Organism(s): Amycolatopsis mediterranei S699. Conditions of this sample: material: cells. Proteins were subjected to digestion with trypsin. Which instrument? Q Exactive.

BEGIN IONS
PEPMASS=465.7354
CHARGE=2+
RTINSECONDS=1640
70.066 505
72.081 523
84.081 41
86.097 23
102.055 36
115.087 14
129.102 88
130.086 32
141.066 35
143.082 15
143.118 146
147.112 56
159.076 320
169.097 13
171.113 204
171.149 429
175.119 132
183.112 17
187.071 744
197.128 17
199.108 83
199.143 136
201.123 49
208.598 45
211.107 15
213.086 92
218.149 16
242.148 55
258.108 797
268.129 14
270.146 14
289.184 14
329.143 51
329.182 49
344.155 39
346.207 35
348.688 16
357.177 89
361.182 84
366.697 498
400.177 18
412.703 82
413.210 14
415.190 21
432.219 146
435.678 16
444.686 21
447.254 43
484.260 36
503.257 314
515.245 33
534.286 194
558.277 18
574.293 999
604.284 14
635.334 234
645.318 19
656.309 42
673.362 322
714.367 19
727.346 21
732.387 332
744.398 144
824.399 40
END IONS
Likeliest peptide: DAAVAAAGER (0.99)
Elemental formula: C37H63N13O15 | Precursor mass error: -0.4 ppm | Intensity explained: 60% | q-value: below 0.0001 | Taxon: Amycolatopsis mediterranei | Measured neutral mass: 929.456 Da
Annotation:
- 175.119: y1 +R
- 361.182: y3 +GE
- 432.219: y4 +A
- 503.257: y5 +A
- 574.293: y6 +A
- 673.362: y7 +V
- 744.398: y8 +A
- 187.071: b2 +DA
- 258.108: b3 +A
- 357.177: b4 +V
- 344.155: y3-NH3
- 415.190: y4-NH3
- 159.076: a2
- 329.182: a4
- 115.087: internal AA-CO
- 143.082: internal AA
- 143.118: internal AV-CO
- 171.113: internal AV
- 242.148: internal AAV
- 329.143: internal AAGE
- 72.081: Imm-V
- 102.055: Imm-E